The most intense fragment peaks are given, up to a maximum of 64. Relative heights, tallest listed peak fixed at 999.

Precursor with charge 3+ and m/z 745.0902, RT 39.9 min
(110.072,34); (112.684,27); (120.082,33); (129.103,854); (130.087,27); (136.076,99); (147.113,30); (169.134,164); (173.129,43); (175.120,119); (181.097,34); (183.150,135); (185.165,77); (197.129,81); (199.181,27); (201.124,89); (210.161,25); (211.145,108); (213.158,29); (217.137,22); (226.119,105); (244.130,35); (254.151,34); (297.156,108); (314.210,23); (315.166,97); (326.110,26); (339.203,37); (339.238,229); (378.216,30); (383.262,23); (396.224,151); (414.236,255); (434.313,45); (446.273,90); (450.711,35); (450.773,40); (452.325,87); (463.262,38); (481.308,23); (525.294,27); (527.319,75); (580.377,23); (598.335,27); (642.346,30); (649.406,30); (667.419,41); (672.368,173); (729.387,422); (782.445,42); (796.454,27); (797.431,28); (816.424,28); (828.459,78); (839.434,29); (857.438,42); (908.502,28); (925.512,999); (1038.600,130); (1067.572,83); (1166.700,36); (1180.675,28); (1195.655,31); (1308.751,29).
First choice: GQ[+0.9840]KVLDSGAPIKIPVGPETLGR (firm, 99%)
Molecular formula: C99H169N27O31; Calculated monoisotopic mass: 2232.2478 Da; Explained intensity: 69%; Bonds covered: 13 of 21; Species: Homo sapiens; Neutral mass: 2232.249 Da; Order not fixed by the main ion series: G1-K3, G8-A9, P10-I11, V15-G16, P17-E18, T19-G21
Marked peaks:
(110.072,34) unknown; (112.684,27) unknown; (120.082,33) unknown; (129.103,854) unknown; (130.087,27) unknown; (136.076,99) unknown; (147.113,30) unknown; (169.134,164) PV-CO internal; (173.129,43) unknown; (175.120,119) y1; (181.097,34) unknown; (183.150,135) PI-CO internal; (185.165,77) VL-CO internal; (197.129,81) PV internal; (199.181,27) unknown; (201.124,89) unknown; (210.161,25) unknown; (211.145,108) PI internal; (213.158,29) VL internal; (217.137,22) unknown; (226.119,105) GAP internal; (244.130,35) unknown; (254.151,34) PVG internal; (297.156,108) b3-H2O; (314.210,23) unknown; (315.166,97) b3; (326.110,26) unknown; (339.203,37) GAPI internal; (339.238,229) PIK internal; (378.216,30) unknown; (383.262,23) unknown; (396.224,151) b4-H2O; (414.236,255) b4; (434.313,45) unknown; (446.273,90) y4; (450.711,35) unknown; (450.773,40) unknown; (452.325,87) PIKI internal; (463.262,38) y9²⁺; (481.308,23) unknown; (525.294,27) b11-H2O²⁺; (527.319,75) b5; (580.377,23) unknown; (598.335,27) b12²⁺; (642.346,30) b6; (649.406,30) unknown; (667.419,41) unknown; (672.368,173) y6; (729.387,422) b7; (782.445,42) unknown; (796.454,27) y16²⁺; (797.431,28) unknown; (816.424,28) unknown; (828.459,78) y8; (839.434,29) b9-H2O; (857.438,42) b9; (908.502,28) unknown; (925.512,999) y9; (1038.600,130) y10; (1067.572,83) b11; (1166.700,36) y11; (1180.675,28) unknown; (1195.655,31) b12; (1308.751,29) b13.

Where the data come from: Source species: Homo sapiens. Digestion was done with trypsin. The technique used to fragment the peptides was HCD.